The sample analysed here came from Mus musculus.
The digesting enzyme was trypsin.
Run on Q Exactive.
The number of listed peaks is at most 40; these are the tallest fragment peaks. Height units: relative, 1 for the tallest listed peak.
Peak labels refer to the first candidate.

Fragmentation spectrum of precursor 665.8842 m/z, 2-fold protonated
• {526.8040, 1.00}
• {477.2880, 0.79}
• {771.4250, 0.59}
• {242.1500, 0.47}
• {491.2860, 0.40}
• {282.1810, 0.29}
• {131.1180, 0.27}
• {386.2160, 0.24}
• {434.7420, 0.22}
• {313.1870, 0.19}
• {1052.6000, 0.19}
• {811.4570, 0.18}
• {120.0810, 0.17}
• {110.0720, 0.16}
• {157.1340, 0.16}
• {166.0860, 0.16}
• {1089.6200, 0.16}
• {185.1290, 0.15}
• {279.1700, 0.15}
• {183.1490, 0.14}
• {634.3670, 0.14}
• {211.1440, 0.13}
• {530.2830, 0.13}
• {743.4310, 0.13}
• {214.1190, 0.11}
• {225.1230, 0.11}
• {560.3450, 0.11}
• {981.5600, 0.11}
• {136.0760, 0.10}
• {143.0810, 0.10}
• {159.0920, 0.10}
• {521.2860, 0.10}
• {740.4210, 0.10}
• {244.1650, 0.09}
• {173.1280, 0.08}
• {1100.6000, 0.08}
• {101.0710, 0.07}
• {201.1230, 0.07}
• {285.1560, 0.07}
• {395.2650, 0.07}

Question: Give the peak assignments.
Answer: y1 +F at 166.0860 | y2 +I at 279.1700 | y5 +PIA at 560.3450 | y10 at 1089.6200 | b2 +LQ at 242.1500 | b3 +A at 313.1870 | b5 +AH at 521.2860 | b6 +L at 634.3670 | b7 +H at 771.4250 | b7^2+ at 386.2160 | b8^2+ +P at 434.7420 | b9 +I at 981.5600 | b9^2+ at 491.2860 | b10 +A at 1052.6000 | b10^2+ at 526.8040 | b2-NH3 at 225.1230 | a7 at 743.4310 | internal AA at 143.0810 | internal IA-CO at 157.1340 | internal PI-CO at 183.1490 | internal IA at 185.1290 | internal PI at 211.1440 | internal PIA at 282.1810 | internal PIAI at 395.2650 | imm Q at 101.0710 | imm H at 110.0720 | imm F at 120.0810

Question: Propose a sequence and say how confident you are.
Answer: LQAAHLHPIAIF
Estimated confidence: 99%

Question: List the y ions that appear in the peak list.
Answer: y1, y2, y5 and y10.

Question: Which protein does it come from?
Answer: Disks large homolog 4 (Dlg4, Q62108), residues 638 to 649.

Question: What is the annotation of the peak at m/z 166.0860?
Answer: The m/z 166.0860 peak is y1, meaning the last residue (F), charge 1+.

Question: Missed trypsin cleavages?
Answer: No, none.